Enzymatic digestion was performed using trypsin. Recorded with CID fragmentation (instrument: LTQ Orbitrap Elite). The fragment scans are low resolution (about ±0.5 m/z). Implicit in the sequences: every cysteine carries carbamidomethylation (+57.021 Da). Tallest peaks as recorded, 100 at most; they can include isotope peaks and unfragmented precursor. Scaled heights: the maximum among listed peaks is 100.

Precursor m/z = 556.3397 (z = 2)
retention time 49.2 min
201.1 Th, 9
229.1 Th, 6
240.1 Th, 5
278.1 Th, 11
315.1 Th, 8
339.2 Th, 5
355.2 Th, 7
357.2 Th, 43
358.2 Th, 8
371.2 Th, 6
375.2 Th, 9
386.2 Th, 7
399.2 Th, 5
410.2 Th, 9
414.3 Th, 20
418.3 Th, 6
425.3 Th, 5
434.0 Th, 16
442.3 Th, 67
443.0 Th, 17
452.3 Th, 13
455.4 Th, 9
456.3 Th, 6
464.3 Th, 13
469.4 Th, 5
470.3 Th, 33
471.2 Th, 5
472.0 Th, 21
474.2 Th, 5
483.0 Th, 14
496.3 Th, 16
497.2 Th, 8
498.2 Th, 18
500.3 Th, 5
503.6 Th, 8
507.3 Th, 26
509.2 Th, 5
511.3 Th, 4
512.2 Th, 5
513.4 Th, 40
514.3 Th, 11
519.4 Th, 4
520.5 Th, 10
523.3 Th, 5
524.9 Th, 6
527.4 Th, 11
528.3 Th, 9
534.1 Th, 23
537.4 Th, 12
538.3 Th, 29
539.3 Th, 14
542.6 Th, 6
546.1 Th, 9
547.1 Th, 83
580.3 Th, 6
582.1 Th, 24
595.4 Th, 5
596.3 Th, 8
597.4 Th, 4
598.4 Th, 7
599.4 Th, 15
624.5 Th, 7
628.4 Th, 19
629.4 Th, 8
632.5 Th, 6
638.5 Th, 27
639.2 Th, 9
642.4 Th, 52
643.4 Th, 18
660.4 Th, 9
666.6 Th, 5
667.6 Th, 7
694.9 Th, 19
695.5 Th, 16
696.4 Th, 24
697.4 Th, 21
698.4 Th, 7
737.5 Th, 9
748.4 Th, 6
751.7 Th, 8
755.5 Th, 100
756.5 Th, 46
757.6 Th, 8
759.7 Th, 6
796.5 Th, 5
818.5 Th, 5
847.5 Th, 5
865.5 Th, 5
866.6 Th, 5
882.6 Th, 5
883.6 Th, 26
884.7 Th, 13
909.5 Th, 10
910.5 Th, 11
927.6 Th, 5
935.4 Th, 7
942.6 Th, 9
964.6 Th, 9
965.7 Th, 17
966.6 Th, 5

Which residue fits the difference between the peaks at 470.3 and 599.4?
A difference of 129.1 is observed; it matches glutamate (E), residue mass 129.0.

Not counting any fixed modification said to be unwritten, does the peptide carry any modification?
No modifications to list.

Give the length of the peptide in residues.
The peptide has 10 residues.

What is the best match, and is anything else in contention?
VEKIEGVPLK
Reliability: 0.99
Other candidates: none

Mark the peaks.
755.5: y7+
547.1: parent-H2O++
442.3: y8++ or a4+
642.4: y6+
756.5: y7+ isotope
357.2: y3+ or b3+
513.4: y5+
470.3: b4+
638.5: b6-H2O+
883.6: y8+
628.4: a6+
643.4: y6+ isotope
965.7: b9+
599.4: b5+
884.7: y8+ isotope
452.3: b4-H2O+
514.3: y5+ isotope
201.1: a2+
737.5: b7-H2O+ or y7-H2O+
624.5: y6-H2O+
229.1: b2+
471.2: b4+ isotope
966.6: b9+ isotope
866.6: y8-NH3+
865.5: y8-H2O+

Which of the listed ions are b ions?
b2, b4, b5 and b9.

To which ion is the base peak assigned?
The peak at m/z 755.5 is y7+: the last 7 residues (IEGVPLK), charge 1+.

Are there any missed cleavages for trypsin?
1 found, after K3.

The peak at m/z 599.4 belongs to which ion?
Assignment for m/z 599.4: b5+, i.e. the first 5 residues (VEKIE), charge 1+.